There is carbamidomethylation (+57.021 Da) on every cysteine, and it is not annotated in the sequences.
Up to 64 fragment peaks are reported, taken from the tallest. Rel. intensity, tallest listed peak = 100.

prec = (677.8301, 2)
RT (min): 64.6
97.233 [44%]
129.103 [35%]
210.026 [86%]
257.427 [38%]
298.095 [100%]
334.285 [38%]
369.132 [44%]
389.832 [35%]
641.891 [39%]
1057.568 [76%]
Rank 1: CHALENLGVEGR
How sure: low
Labelled peaks:
298.095	b2
369.132	b3
1057.568	y10

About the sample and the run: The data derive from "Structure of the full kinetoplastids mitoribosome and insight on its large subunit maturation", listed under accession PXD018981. The study's record names Leishmania tarentolae and Trypanosoma cruzi cruzi. enzyme=trypsin. Mass spectrometer used: Q Exactive.